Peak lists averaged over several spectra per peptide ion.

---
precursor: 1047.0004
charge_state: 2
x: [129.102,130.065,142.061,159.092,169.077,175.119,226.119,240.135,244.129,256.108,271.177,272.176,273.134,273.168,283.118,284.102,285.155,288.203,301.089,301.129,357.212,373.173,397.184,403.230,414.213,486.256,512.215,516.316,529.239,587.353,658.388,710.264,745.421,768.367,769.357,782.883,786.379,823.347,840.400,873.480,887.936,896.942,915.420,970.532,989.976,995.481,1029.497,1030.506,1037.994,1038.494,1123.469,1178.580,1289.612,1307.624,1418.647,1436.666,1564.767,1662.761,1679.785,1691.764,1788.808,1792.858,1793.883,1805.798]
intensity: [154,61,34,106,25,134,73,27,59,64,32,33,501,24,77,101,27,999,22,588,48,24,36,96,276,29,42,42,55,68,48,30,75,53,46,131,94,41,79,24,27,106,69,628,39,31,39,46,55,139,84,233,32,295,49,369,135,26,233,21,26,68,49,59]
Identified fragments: [(175.119, "y1 +R"), (288.203, "y2 +L"), (403.230, "y3 +D"), (516.316, "y4 +I"), (587.353, "y5 +A"), (658.388, "y6 +A"), (745.421, "y7 +S"), (873.480, "y8 +Q"), (970.532, "y9 +P"), (1178.580, "y10 +Y(no2)"), (1307.624, "y11 +E"), (1436.666, "y12 +E"), (1564.767, "y13 +K"), (782.883, "y13++"), (1679.785, "y14 +D"), (840.400, "y14++"), (1792.858, "y15 +I"), (896.942, "y15++"), (989.976, "y16++ +W"), (301.129, "b2 +NW"), (414.213, "b3 +I"), (529.239, "b4 +D"), (786.379, "b6 +KE"), (915.420, "b7 +E"), (1123.469, "b8 +Y(no2)"), (1805.798, "b15"), (271.177, "y2-NH3"), (1289.612, "y11-H2O"), (1418.647, "y12-H2O"), (1662.761, "y14-NH3"), (887.936, "y15-H2O++"), (283.118, "b2-H2O"), (284.102, "b2-NH3"), (397.184, "b3-NH3"), (512.215, "b4-NH3"), (768.367, "b6-H2O"), (769.357, "b6-NH3"), (273.134, "a2"), (1037.994, "p-H2O++"), (1038.494, "p-NH3++"), (226.119, "PQ internal"), (244.129, "DK internal"), (357.212, "IDK internal"), (373.173, "DKE internal"), (486.256, "IDKE internal"), (159.092, "immonium W"), (1793.883, "y15 isotope")]
Proposed peptides: {"NWIDKEEY(no2)PQSAAIDLR": 0.99}
Modified residues: nitration on Y8
Formula: C91H137N25O32
Calculated mass: 2091.9861 Da
Order not fixed by the main ion series: none

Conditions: Species sampled: Escherichia coli. Fragmentation = HCD.